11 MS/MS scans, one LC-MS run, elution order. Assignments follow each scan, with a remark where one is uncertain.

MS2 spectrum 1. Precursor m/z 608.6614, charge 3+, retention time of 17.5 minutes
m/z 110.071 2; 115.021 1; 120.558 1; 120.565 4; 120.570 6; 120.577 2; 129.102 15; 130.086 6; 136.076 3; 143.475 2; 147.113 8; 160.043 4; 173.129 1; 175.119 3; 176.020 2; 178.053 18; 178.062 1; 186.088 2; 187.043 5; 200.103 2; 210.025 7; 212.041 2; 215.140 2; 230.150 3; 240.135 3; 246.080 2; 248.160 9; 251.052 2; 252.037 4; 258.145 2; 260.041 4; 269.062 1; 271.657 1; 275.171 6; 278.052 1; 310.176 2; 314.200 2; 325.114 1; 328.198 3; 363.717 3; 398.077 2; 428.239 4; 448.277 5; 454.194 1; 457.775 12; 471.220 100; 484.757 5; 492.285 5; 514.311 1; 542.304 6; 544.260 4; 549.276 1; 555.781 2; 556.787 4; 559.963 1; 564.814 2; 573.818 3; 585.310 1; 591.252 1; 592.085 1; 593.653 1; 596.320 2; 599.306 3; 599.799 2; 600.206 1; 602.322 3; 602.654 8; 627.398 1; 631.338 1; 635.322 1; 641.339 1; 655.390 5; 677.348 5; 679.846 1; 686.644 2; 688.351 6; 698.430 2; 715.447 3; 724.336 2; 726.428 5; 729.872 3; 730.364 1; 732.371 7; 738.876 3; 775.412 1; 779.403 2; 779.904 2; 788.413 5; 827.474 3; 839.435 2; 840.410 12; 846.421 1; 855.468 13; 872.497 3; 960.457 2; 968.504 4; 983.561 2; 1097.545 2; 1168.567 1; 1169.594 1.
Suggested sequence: RTRDLDLIYNDLSTK picked at isotope +1
Estimated confidence: medium
Peak annotations: 129.10 -> y1-H2O, 840.41 -> y7, 248.16 -> y2, 602.65 -> precursor-NH3+++, 147.11 -> y1, 688.35 -> b11++, 130.09 -> y1-NH3, 492.29 -> b8++, 677.35 -> y6, 788.41 -> b13++, 448.28 -> y4, 573.82 -> b9++, 602.32 -> precursor-H2O+++, 136.08 -> Y immonium, 230.15 -> y2-H2O, 779.90 -> b13-NH3++, 779.40 -> b13-H2O++, 983.56 -> b8, 564.81 -> b9-H2O++, 120.58 -> b2-H2O++, 679.85 -> b11-NH3++

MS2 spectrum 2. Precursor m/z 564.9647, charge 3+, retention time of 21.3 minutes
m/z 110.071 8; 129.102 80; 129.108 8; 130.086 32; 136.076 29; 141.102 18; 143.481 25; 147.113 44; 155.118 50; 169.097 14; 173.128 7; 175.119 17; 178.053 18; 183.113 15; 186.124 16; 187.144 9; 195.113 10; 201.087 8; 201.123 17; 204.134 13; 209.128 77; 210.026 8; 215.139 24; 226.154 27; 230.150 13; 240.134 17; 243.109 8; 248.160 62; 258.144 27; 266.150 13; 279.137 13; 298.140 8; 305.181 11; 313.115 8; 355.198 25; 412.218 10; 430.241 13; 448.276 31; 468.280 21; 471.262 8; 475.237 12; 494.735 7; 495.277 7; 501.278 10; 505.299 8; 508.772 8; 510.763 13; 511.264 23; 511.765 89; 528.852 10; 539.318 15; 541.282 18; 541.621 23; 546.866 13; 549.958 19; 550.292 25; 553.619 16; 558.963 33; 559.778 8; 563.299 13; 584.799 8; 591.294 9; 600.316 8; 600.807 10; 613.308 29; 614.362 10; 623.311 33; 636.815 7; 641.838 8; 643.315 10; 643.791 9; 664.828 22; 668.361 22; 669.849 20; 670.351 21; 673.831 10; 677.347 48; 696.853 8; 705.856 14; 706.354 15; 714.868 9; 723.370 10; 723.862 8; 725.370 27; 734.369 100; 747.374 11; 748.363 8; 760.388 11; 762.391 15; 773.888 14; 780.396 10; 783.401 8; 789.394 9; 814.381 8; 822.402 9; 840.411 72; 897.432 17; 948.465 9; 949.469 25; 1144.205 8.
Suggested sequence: (+26.02)-TRDLDLIYNDLSTK
Estimated confidence: medium
Peak annotations: 129.10 -> y1-H2O, 840.41 -> y7, 248.16 -> y2, 677.35 -> y6, 147.11 -> y1, 623.31 -> b10++, 558.96 -> precursor-H2O+++, 130.09 -> y1-NH3, 448.28 -> y4, 136.08 -> Y immonium, 773.89 -> b13++, 230.15 -> y2-H2O, 563.30 -> y5, 723.37 -> b12++, 822.40 -> y7-H2O, 714.87 -> b12-NH3++, 508.77 -> b8++, 783.40 -> y13++, 696.85 -> y12-NH3++

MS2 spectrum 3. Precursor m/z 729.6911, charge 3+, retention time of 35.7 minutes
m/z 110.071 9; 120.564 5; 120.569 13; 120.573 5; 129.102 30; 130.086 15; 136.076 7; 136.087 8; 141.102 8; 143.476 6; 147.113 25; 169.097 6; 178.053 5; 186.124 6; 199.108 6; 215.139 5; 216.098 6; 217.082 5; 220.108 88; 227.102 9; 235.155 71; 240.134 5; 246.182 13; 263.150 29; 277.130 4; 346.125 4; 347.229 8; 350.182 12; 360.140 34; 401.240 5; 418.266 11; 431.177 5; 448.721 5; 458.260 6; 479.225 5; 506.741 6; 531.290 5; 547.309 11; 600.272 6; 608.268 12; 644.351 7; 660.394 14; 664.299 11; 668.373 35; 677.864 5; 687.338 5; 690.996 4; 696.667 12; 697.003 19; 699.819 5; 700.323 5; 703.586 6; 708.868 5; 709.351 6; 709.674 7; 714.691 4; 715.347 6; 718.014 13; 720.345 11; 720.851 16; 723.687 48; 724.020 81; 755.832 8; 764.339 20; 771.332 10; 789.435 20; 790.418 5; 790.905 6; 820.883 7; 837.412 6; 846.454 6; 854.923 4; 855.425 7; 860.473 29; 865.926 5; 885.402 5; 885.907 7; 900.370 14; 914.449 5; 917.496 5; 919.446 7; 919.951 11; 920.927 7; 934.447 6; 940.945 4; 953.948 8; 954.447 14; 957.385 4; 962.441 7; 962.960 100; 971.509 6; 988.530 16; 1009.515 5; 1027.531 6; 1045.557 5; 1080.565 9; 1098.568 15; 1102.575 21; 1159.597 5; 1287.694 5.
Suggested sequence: no peptide assigned

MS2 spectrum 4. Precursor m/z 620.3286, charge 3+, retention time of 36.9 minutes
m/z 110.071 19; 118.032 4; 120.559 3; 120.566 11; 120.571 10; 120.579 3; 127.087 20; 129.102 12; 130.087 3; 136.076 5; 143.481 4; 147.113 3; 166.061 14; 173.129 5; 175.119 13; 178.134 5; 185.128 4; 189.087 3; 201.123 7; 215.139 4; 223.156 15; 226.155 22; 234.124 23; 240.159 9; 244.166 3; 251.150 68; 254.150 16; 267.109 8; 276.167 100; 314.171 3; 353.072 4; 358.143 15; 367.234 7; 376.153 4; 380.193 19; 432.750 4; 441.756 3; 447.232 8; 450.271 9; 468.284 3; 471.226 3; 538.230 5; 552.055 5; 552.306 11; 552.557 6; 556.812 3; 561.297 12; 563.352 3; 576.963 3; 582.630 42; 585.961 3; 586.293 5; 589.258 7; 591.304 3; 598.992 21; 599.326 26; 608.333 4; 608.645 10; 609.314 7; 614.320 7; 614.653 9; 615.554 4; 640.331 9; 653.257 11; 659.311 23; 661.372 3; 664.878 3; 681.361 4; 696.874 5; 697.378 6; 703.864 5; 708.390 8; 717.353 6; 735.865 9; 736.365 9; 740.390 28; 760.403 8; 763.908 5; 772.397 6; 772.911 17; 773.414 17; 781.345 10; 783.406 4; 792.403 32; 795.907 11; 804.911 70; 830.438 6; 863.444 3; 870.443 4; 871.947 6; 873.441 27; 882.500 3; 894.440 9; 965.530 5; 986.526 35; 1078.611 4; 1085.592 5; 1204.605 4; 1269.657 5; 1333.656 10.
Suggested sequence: unidentified

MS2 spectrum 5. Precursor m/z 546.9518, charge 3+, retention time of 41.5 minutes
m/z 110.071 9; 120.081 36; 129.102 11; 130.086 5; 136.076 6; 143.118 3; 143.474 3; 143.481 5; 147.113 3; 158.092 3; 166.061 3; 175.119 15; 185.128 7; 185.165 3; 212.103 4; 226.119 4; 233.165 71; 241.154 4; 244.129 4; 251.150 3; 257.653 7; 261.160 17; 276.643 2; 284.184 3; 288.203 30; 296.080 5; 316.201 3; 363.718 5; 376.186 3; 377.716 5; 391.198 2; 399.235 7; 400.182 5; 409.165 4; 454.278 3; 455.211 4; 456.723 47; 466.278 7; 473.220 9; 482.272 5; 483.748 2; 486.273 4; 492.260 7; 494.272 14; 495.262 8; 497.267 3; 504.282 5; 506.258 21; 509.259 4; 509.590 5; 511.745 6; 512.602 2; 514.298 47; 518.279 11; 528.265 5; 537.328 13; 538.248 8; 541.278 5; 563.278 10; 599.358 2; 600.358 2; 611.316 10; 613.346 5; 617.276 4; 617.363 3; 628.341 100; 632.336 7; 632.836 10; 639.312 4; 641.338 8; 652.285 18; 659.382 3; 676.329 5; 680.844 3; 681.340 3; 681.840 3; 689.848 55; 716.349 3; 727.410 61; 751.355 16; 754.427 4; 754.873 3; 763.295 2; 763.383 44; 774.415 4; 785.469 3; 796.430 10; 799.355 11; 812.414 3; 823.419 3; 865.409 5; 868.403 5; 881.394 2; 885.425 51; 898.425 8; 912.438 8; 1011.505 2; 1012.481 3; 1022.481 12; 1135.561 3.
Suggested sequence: none found

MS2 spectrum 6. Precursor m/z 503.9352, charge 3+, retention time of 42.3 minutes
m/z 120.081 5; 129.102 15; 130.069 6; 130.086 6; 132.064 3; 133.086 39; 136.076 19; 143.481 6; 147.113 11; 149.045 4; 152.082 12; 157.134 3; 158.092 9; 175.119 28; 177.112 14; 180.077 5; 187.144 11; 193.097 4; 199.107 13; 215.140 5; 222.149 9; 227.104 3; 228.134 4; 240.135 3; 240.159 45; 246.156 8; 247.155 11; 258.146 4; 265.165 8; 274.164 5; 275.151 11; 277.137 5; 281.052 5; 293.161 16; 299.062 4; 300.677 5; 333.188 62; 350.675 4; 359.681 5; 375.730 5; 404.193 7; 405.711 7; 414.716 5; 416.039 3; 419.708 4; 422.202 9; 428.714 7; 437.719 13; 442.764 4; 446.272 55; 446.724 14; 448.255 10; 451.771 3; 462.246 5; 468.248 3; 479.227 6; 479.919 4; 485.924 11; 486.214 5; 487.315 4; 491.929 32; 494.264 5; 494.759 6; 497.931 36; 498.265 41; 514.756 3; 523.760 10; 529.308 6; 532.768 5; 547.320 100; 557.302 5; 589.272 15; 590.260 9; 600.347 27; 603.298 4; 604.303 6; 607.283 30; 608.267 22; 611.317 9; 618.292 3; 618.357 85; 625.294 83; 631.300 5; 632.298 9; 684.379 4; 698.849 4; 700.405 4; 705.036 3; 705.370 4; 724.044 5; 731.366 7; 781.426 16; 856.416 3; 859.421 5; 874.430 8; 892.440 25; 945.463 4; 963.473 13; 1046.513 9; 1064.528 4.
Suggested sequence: no peptide assigned

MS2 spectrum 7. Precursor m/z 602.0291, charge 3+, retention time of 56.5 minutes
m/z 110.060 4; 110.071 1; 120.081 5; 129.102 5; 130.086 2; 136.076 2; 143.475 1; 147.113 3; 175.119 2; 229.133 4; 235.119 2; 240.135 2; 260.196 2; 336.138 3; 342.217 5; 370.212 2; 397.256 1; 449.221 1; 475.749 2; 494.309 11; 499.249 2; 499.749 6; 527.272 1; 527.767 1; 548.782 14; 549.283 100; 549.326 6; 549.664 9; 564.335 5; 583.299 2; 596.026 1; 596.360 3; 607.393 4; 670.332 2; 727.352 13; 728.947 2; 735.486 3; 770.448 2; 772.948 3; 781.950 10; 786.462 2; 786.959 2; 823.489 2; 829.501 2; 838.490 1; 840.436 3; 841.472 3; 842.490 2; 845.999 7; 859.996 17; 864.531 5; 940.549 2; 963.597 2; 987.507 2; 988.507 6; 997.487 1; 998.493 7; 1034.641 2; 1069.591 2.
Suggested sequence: SGDK(+57.02)VLILSNLPHILK
Estimated confidence: very low
Also possible: (+57.02)-SGDKVLILSNLPHILK (very low); SGD(+57.02)KVLILSNLPHILK (very low)
Peak annotations (top candidate): 129.10 -> y1-H2O, 607.39 -> y5, 596.36 -> precursor-NH3+++, 772.95 -> b14++, 147.11 -> y1, 260.20 -> y2, 829.50 -> b15++, 770.45 -> b7, 130.09 -> y1-NH3, 1034.64 -> y9, 596.03 -> precursor-H2O+++, 110.07 -> H immonium

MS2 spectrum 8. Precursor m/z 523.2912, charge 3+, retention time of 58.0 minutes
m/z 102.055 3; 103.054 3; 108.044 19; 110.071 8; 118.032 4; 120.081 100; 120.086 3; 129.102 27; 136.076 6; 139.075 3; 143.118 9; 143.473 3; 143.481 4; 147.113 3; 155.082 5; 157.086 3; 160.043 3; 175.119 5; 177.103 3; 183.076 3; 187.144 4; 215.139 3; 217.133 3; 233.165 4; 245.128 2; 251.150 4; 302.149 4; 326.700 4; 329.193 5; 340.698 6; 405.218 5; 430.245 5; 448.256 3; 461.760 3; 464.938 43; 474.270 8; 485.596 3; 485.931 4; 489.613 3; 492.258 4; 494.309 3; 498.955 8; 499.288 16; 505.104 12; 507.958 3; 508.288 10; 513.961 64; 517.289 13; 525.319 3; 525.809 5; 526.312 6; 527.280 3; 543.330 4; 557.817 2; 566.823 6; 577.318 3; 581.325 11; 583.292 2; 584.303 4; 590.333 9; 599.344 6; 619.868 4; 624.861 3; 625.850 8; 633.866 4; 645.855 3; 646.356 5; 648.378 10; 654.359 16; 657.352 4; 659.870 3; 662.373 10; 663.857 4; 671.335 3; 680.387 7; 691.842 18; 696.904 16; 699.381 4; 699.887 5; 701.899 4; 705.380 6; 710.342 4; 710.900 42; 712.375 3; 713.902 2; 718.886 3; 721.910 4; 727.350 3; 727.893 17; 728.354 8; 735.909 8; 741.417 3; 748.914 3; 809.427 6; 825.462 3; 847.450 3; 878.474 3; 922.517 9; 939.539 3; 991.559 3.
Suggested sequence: no reliable match

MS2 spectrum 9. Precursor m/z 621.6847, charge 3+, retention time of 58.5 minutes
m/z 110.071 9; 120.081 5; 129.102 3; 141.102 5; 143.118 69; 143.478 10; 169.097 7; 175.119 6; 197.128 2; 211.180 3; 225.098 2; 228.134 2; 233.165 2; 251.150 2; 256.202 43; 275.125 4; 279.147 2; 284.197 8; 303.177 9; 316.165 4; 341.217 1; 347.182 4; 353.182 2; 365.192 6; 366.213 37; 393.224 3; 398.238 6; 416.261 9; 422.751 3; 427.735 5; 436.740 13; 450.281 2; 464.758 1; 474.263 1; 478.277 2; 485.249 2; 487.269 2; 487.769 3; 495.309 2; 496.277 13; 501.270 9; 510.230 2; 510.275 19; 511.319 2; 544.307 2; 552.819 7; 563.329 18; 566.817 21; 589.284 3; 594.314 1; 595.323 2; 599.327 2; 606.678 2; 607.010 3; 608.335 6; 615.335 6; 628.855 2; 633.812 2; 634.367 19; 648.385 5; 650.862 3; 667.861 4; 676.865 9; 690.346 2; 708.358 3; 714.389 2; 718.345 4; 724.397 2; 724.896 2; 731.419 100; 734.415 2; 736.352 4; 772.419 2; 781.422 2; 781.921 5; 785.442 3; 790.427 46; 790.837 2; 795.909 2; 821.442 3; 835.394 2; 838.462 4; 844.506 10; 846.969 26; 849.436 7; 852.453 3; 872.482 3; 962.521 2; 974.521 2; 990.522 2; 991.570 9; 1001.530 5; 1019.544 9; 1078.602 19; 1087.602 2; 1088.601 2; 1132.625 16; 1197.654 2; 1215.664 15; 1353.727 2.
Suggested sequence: no confident match

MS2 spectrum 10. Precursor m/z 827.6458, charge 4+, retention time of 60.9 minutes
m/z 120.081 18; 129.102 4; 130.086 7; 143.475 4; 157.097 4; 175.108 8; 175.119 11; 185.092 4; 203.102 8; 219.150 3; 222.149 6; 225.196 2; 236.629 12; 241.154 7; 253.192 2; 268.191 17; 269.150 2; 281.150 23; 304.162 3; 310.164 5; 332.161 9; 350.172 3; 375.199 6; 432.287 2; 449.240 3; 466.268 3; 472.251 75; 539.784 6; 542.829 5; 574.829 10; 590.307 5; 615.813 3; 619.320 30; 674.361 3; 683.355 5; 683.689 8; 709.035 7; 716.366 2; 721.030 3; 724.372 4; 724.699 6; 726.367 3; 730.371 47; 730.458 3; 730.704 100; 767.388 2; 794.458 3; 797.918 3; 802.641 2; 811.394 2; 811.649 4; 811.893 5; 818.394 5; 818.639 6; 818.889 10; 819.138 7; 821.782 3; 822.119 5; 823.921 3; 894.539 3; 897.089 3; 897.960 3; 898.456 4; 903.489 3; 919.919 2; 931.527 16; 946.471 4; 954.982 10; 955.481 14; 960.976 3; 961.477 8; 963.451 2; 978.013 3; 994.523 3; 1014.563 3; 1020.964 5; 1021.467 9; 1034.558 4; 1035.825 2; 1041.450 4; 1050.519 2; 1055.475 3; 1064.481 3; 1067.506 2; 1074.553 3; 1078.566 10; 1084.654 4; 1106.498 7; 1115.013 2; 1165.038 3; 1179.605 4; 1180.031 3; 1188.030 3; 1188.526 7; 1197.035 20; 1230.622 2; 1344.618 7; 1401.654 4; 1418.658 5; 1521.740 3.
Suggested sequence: no reliable match

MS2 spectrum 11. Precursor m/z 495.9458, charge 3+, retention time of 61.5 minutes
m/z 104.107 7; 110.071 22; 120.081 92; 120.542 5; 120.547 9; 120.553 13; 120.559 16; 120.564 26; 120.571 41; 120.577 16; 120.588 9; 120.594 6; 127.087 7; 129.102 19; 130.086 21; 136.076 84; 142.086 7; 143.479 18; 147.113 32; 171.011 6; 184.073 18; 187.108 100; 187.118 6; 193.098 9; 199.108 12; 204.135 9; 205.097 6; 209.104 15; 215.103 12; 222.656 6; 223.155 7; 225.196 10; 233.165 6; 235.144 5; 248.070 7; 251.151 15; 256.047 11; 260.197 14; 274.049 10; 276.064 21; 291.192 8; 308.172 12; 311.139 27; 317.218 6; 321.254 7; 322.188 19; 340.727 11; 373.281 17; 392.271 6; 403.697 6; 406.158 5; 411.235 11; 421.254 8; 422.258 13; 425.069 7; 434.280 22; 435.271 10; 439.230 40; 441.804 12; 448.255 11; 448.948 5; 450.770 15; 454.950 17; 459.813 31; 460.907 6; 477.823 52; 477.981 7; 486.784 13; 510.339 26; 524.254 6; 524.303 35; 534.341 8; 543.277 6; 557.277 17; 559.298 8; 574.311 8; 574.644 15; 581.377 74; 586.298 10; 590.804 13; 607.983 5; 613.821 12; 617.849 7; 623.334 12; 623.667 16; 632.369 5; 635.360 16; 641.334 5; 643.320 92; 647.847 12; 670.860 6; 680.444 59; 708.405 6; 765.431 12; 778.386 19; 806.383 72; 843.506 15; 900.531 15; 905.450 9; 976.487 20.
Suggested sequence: unknown

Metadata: The enzyme used for digestion was trypsin. Which instrument? Orbitrap Ascend.